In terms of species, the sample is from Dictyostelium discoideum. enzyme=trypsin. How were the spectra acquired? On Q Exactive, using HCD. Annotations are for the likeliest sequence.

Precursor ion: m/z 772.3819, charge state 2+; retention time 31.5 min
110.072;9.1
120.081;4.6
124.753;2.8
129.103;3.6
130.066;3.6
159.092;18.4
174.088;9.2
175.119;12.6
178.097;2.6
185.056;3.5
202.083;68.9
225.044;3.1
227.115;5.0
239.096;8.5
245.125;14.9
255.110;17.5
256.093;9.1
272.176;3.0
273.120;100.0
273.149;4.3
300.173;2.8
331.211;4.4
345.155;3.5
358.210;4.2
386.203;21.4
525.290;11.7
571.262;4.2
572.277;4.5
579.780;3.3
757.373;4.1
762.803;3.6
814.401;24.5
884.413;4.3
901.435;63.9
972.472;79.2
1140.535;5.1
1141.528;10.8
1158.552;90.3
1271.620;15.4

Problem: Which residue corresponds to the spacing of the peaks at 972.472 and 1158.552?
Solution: Subtraction gives 186.080, which matches the residue mass of tryptophan (W) (186.079).

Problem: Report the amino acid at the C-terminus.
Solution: Arginine [R].

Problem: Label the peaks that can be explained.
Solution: 175.12 y1 +R, 331.21 y3 +GV, 525.29 y5 +GH, 757.37 y7 +TM, 814.40 y8 +G, 901.44 y9 +S, 972.47 y10 +A, 1158.55 y11 +W, 579.78 y11 2+, 202.08 b2 +NS, 273.12 b3 +A, 386.20 b4 +I, 572.28 b5 +W, 884.41 y9-NH3, 1140.54 y11-H2O, 1141.53 y11-NH3, 571.26 y11-NH3 2+, 185.06 b2-NH3, 255.11 b3-H2O, 256.09 b3-NH3, 174.09 a2, 245.13 a3, 358.21 a4, 272.18 int. IW-CO, 300.17 int. IW, 345.16 int. WAS, 110.07 imm H, 159.09 imm W

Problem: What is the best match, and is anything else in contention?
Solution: NSAIWASGTMGHGVR
Match confidence: high, 99%
Also possible: n/a

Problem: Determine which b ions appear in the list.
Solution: b2, b3, b4 and b5.

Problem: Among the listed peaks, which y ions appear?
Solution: y1, y3, y5, y7, y8, y9, y10 and y11.